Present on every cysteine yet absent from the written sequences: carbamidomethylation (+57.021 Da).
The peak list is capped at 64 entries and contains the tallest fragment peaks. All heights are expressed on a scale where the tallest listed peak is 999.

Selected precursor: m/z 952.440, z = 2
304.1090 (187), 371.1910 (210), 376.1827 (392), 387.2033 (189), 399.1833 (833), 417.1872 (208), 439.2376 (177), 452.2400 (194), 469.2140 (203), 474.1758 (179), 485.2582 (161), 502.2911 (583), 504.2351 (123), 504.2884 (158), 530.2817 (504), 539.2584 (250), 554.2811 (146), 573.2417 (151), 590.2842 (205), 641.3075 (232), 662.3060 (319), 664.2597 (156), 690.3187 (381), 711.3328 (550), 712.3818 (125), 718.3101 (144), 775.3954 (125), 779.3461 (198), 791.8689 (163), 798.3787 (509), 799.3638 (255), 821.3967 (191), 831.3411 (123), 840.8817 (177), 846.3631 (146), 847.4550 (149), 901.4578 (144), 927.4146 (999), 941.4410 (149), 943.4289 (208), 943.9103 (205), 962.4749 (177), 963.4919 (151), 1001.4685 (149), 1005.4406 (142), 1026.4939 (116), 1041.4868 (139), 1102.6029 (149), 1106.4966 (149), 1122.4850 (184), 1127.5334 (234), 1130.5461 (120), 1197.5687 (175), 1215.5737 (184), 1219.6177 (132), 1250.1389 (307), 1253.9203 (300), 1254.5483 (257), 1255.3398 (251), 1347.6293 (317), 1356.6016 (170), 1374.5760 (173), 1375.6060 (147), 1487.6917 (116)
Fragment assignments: 539.2584 (y4), 711.3328 (y6), 798.3787 (y7), 927.4146 (y8), 1127.5334 (y10), 1374.5760 (y12), 1487.6917 (y13), 304.1090 (b3), 530.2817 (b5), 690.3187 (b6), 1106.4966 (b10), 1356.6016 (y12-H2O), 791.8689 (y14-H2O^2), 399.1833 (b4-H2O), 846.3631 (b8-H2O), 1347.6293 (b13-H2O), 943.4289 (prec-H2O^2), 943.9103 (prec-NH3^2), 387.2033 (LLC internal)
Interpretation: SESLLCSSLESATYSNR, probability 0.99
Calculated monoisotopic mass: 1902.8629 Da
Intensity explained: 42%
Source protein: Mitochondrial import receptor subunit TOM34 (Tomm34, Q9CYG7)
Species: Mus musculus
Observed mass: 1902.865 Da
Specificity: one end was not made by the enzyme
Order taken from the database: S1-S3, S8-L9, A12-T13, Y14-R17

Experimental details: Source organism: Mus musculus. Sample details: material: sperm from caudal epididymis; time: 8 weeks old; multiplexed genotypes: Tmem232 knockout and wild type. The enzyme used for digestion was trypsin. The spectra were recorded on timsTOF Pro. These are deconvoluted peaks, so an ion of higher charge, the precursor included, can appear at its 1+ m/z.